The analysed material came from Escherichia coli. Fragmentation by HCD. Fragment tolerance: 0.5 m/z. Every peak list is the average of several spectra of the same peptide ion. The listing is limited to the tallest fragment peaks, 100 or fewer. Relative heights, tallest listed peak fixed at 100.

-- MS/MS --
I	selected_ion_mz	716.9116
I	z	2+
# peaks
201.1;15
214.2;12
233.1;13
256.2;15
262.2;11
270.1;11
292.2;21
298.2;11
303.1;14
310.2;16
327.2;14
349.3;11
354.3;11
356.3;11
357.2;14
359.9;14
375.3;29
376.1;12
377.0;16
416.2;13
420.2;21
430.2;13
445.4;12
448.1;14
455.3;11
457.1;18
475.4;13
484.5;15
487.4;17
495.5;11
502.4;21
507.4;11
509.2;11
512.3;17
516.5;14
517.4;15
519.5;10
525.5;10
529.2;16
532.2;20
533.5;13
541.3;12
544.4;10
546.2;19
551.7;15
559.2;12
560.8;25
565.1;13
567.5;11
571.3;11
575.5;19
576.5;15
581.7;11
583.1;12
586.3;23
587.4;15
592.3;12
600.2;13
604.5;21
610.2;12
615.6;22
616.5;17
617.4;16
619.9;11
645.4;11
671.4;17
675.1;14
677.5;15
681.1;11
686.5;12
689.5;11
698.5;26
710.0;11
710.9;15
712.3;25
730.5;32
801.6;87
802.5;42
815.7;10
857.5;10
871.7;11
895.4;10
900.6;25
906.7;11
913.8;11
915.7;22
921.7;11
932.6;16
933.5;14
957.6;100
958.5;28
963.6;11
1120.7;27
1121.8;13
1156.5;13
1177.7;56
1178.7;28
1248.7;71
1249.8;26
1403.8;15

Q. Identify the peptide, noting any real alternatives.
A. AIAGYGVALDLTLR
Probability: 99%
Runners-up: none

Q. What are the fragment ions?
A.
m/z 256.2: b3+
m/z 502.4: y4+
m/z 617.4: y5+
m/z 730.5: y6+
m/z 801.6: y7+
m/z 802.5: y7+ isotope
m/z 900.6: y8+
m/z 957.6: y9+
m/z 958.5: y9+ isotope
m/z 1120.7: y10+
m/z 1121.8: y10+ isotope
m/z 1177.7: y11+
m/z 1178.7: y11+ isotope
m/z 1248.7: y12+
m/z 1249.8: y12+ isotope

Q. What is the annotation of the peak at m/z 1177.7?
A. That peak, m/z 1177.7, is y11+: the last 11 residues (GYGVALDLTLR), charge 1+.